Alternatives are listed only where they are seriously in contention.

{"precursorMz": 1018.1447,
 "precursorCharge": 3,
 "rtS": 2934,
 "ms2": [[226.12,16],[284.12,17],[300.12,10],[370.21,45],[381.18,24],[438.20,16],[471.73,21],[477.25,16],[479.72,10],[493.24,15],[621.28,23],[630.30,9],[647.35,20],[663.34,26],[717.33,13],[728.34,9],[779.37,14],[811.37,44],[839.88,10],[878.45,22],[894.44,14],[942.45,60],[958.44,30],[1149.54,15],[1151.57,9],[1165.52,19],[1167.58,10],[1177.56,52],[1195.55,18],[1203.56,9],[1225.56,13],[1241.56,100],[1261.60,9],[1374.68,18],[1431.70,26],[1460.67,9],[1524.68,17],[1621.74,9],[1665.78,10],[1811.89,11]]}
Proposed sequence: GLP(ox)GPPGAPGPQGFQGPPGEP(ox)GEPGASGPM(ox)GPR, probability 15% / GLPGPP(ox)GAPGPQGFQGPPGEP(ox)GEPGASGPM(ox)GPR, probability 15% / GLPGPPGAP(ox)GPQGFQGPPGEP(ox)GEPGASGPM(ox)GPR, probability 5%
Precursor neutral mass: 3051.412 Da
Peak labels (best match): 630.30 = y6 | 717.33 = y7 | 942.45 = y10 | 471.73 = y10²⁺ | 1241.56 = y13 | 621.28 = y13²⁺ | 1524.68 = y16 | 1621.74 = y17 | 811.37 = y17²⁺ | 839.88 = y18²⁺ | 1195.55 = y25²⁺ | 663.34 = b8 | 1374.68 = b15 | 1431.70 = b16 | 1811.89 = b20 | 878.45 = y10-CH4SO | 1177.56 = y13-CH4SO | 1460.67 = y16-CH4SO | 779.37 = y17-CH4SO²⁺ | 226.12 = internal PQ | 284.12 = internal PGE | 300.12 = internal GEP(ox) | 381.18 = internal PPGE | 477.25 = internal PPGAPG | 493.24 = internal P(ox)GPPGA

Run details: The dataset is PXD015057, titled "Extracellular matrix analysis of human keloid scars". In terms of species, the sample is from Homo sapiens. The sample: material: dermis (de-epithelialized skin); extract: 4 M guanidine hydrochloride (integral ECM fraction). Proteolytic enzyme: trypsin. The measurements were made on Q Exactive.